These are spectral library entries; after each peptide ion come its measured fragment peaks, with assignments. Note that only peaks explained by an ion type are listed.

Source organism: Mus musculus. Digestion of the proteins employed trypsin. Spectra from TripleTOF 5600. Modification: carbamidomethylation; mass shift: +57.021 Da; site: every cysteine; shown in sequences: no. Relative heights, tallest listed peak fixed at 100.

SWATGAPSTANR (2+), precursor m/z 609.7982
645.328|100 (y6),
1218.588|78 (p),
945.474|67 (y10),
274.121|49 (b2),
246.127|46 (a2),
874.449|44 (y9),
773.379|37 (y8),
716.368|26 (y7),
574.260|24 (b6),
927.470|17 (y10-H2O),
556.250|17 (b6-H2O),
345.156|13 (b3),
600.795|10 (p-H2O++),
446.209|9 (b4),
548.279|7 (y5),
473.247|6 (y10++),
628.312|6 (y6-NH3)
Certainty: near certain

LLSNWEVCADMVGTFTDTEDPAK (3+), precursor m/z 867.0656
1181.534|100 (y11),
876.395|59 (y8),
1023.445|42 (y9),
430.234|38 (y4),
1188.532|33 (b10),
315.199|30 (y3),
1124.510|27 (y10),
1319.589|27 (b11),
861.069|26 (p-H2O+++),
775.353|25 (y7),
660.326|21 (y6),
1163.504|19 (y11-H2O),
1418.640|18 (b12),
1475.654|17 (b13),
1280.582|17 (y12),
842.445|16 (b7),
614.333|16 (b5),
1262.598|10 (y12-H2O),
1558.719|10 (b14-H2O),
559.270|10 (y5),
582.266|8 (y11-H2O++),
347.103|8 (internal CAD),
562.762|8 (y10++),
631.796|8 (y12-H2O++)
Certainty: near certain